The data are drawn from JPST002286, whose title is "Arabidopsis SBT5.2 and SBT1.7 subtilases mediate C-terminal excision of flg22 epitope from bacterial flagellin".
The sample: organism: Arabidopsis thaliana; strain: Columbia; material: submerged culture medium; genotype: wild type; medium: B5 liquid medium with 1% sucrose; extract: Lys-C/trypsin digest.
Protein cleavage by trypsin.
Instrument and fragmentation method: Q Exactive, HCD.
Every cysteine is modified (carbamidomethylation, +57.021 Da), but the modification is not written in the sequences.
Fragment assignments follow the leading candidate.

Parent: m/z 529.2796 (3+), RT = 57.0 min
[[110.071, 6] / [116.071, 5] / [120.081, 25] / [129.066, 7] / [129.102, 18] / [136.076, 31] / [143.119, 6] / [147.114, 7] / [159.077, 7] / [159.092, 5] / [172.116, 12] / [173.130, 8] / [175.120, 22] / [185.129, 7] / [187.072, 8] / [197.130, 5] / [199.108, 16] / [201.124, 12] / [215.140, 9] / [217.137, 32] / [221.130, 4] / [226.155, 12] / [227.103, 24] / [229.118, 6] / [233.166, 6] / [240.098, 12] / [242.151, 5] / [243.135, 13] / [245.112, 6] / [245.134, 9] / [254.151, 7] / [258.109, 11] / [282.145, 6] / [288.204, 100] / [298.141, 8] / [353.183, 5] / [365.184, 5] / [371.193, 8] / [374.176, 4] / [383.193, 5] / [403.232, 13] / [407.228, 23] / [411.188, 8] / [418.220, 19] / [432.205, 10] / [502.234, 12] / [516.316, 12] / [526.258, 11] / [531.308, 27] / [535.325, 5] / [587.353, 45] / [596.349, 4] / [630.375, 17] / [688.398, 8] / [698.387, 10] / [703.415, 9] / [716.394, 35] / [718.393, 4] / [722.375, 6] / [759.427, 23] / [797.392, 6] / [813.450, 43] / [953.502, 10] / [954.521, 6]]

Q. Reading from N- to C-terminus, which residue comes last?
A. That is arginine (R).

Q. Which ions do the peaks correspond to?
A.
175.120	y1 +R
288.204	y2 +L
403.232	y3 +D
516.316	y4 +L
587.353	y5 +A
716.394	y6 +E
813.450	y7 +P
407.228	y7^2+
245.134	b2 +ML
374.176	b3 +E
502.234	b4 +Q
698.387	y6-H2O
953.502	y9-H2O
217.137	a2
159.077	int(GT)
185.129	int(AL)
199.108	int(TP)
201.124	int(LD-CO)
215.140	int(LE-CO)
227.103	int(PE)
229.118	int(LD)
240.098	int(EQ-H2O)
242.151	int(QI)
243.135	int(LE)
258.109	int(EQ)
298.141	int(PEA)
353.183	int(LEQ-H2O)
371.193	int(LEQ)

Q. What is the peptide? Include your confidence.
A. MLEQIGTPEALDLR - almost certain, 99%

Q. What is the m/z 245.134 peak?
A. The peak at m/z 245.134 is b2: the first 2 residues (ML), charge 1+.